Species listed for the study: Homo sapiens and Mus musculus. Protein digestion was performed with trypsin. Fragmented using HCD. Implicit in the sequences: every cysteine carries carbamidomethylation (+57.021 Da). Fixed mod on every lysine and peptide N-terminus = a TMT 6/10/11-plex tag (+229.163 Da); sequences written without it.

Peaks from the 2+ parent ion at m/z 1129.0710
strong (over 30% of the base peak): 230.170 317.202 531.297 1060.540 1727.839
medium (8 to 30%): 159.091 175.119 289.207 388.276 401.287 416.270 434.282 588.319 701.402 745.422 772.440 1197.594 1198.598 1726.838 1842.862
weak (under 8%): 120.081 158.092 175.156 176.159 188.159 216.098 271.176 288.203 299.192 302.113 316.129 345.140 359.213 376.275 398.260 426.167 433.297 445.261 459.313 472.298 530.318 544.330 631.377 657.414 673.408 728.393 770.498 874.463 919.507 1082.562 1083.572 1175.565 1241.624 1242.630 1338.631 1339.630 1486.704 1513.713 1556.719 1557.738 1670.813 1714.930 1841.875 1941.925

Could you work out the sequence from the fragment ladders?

The precursor at m/z 1129.0710, charge 2+, has a neutral mass of 2256.127 Da.

The y ladder begins at 19.018 (water plus a proton) and is read from the C-terminus:
y1 175.119: +156.101 = R
y2 288.203: +113.084 = L/I
y3 401.287: +113.084 = L/I
y5 631.377: +230.090 = a gap, perhaps E + T, or M + V
y6 745.422: +114.045 = N
y7 874.463: +129.041 = E
y8 1060.540: +186.077 = W
y9 1175.565: +115.025 = D
y10 1338.631: +163.066 = Y
y? 1726.838: +388.207 = a gap (residues unknown)
y? 1841.875: +115.037 = maybe D
Step from the final y ion to the whole peptide (MH+): 415.26 = a gap, perhaps W, or S + V, after taking off the terminal +229.16

b ladder, starting at 1.007 for a proton, read from the N-terminus:
b1 317.202: +316.195 = S with the terminal +229.16
b2 416.270: +99.068 = V
b3 531.297: +115.027 = maybe D
b4 588.319: +57.022 = G
b5 701.402: +113.083 = L/I
b6 772.440: +71.038 = A
b7 919.507: +147.067 = F
b8 1082.562: +163.055 = Y
b9 1197.594: +115.032 = D

These singly charged ions give only part of the sequence: SV[115.027]GLAFYDWEN[230.090]LLR. Any L could be I.

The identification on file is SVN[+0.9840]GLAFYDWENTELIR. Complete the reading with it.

115.027: N[+0.9840], 115.027 by calculation
230.090: TE, 230.090 by calculation
The peptide's calculated mass is 2256.127 Da.

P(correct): 0.99
Explained peaks:
| m/z | ion |
|---|---|
| 120.081 | imm(F) |
| 158.092 | y1-NH3 |
| 159.091 | imm(W) |
| 175.119 | y1 |
| 216.098 | internal NT |
| 230.170 | intact tag |
| 271.176 | y2-NH3 |
| 288.203 | y2 |
| 289.207 | a1 |
| 302.113 | internal DW |
| 316.129 | internal WE |
| 317.202 | b1 |
| 345.140 | internal ENT |
| 388.276 | a2 |
| 398.260 | b2-H2O |
| 401.287 | y3 |
| 416.270 | b2 |
| 426.167 | internal FYD |
| 531.297 | b3 |
| 588.319 | b4 |
| 631.377 | y5 |
| 673.408 | a5 |
| 701.402 | b5 |
| 728.393 | y6-NH3 |
| 745.422 | y6 |
| 772.440 | b6 |
| 874.463 | y7 |
| 919.507 | b7 |
| 1060.540 | y8 |
| 1082.562 | b8 |
| 1083.572 | b8 isotope |
| 1175.565 | y9 |
| 1197.594 | b9 |
| 1198.598 | b9 isotope |
| 1338.631 | y10 |
| 1339.630 | y10 isotope |
| 1726.838 | y14 |
| 1841.875 | y15 |